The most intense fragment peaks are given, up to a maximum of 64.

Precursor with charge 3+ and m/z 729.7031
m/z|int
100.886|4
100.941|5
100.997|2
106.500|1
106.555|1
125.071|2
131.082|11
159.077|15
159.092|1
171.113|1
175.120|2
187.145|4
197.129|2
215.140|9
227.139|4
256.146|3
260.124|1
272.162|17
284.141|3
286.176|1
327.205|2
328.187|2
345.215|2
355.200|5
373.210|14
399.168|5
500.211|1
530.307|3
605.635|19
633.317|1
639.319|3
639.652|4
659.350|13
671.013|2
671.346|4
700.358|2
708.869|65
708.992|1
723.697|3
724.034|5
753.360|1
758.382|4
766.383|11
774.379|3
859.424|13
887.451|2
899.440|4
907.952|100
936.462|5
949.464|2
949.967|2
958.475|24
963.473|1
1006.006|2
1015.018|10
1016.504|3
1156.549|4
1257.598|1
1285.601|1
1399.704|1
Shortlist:
- SALTPWDPFRELDELQNR - 0.99
Mass error: +5.4 ppm
Cleavages seen: 12 of 17
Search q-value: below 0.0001
From protein: Hsp20/alpha crystallin family protein (C3Y92_06050, A0A4P6HJQ2)
Residues the ladder does not order: S1-A2, P8-R10, E11-L12, L15-Q16
Annotation:
131.082: a2
159.077: b2
159.092: Imm-W
175.120: y1
187.145: int. LT-CO
197.129: int. LT-H2O
215.140: int. LT
256.146: int. PW-CO
272.162: b3
284.141: int. PW
286.176: int. ALT
345.215: a4
355.200: b4-H2O
373.210: b4
399.168: int. PWD
530.307: y4
639.319: y15^3+
639.652: y15^3+ iso1
659.350: y5
700.358: y11-NH3^2+
708.869: y11^2+
723.697: prec-H2O^3+
724.034: prec-NH3^3+
753.360: b7-H2O
758.382: int. PFRELD
766.383: y12^2+
774.379: y6
859.424: y13^2+
899.440: y14-NH3^2+
907.952: y14^2+
949.464: y15-H2O^2+
949.967: b16^2+
958.475: y15^2+
1006.006: y16-H2O^2+
1015.018: y16^2+
1016.504: y8
1399.704: y11-NH3

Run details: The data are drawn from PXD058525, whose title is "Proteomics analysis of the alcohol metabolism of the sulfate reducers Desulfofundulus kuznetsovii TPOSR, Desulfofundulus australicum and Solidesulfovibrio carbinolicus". Conditions of this sample: material: cells; genotype: wild type; treatment: electron donor: methanol; dose: 20 mM; medium: sulfate basal medium with cobalt and vitamin B12; time: mid-exponential phase. Proteins were cut into peptides with trypsin. Spectra from Orbitrap Exploris 480, fragmentation method HCD.